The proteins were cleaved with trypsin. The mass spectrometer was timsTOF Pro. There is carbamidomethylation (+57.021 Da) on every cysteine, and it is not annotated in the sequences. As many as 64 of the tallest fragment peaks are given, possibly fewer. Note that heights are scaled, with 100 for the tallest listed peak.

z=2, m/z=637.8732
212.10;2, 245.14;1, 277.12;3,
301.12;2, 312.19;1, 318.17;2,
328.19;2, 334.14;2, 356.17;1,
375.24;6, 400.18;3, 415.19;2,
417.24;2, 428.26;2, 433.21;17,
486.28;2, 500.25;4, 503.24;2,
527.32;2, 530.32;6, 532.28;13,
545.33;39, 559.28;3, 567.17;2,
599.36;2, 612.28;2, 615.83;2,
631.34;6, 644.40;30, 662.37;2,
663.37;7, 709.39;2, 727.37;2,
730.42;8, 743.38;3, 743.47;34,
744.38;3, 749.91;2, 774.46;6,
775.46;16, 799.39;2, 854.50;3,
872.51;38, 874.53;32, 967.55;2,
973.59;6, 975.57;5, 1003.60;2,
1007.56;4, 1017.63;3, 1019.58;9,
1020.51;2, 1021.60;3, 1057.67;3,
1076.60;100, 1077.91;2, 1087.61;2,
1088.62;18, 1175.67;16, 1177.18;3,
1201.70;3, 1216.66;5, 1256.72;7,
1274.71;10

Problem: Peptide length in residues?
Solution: The peptide has 12 residues.

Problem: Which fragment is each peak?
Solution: 277.12 int(FE), 328.19 int(EVV), 433.21 int(VGFE), 527.32 y5-H2O, 532.28 b5, 545.33 y5, 631.34 b6, 644.40 y6, 730.42 b7, 743.47 y7, 854.50 y8-H2O, 872.51 y8, 1019.58 y9, 1076.60 y10, 1175.67 y11

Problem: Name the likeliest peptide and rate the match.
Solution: VVGFEVVPTSIK
Posterior probability: 99%
Likely also present: GQDVVIMLVGNK/2 at m/z 636.85, with 301.12 b3, 400.18 b4, 743.38 b7, 774.46 y7